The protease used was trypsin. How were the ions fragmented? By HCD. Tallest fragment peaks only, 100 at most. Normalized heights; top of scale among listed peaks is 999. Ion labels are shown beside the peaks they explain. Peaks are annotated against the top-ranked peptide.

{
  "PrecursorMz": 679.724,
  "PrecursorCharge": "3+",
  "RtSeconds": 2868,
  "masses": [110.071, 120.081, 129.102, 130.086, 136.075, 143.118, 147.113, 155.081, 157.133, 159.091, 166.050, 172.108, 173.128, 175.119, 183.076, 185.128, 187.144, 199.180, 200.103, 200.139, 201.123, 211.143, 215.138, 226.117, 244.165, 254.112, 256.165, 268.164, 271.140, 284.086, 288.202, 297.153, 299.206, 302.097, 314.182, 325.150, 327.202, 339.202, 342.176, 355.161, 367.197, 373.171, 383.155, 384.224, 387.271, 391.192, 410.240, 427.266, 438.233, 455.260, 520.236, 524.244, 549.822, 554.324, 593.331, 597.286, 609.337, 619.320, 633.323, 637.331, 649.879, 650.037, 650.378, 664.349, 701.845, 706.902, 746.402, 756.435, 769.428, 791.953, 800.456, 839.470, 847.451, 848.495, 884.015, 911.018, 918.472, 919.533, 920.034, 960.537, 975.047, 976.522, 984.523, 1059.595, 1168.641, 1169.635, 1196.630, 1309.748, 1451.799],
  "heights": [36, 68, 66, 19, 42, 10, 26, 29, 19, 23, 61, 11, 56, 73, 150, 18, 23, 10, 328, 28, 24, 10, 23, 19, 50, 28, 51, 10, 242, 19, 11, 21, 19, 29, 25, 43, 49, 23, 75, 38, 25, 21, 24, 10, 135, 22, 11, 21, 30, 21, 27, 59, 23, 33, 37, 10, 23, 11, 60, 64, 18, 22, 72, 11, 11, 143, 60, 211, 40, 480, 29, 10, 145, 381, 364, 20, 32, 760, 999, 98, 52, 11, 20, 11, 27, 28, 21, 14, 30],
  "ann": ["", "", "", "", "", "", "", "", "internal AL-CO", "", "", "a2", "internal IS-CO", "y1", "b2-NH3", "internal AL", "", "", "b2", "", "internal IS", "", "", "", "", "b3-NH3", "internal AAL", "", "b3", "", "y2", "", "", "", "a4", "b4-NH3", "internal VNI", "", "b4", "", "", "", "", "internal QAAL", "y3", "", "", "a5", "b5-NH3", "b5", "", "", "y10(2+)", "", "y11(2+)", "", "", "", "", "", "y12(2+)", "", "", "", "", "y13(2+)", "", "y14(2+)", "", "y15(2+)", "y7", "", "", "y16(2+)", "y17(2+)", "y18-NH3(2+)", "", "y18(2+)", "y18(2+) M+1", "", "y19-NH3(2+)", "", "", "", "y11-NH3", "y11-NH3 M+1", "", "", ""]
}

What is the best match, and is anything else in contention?
  AQAALAVNISAARGLQDVLR (99%)

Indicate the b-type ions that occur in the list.
b2, b3, b4 and b5.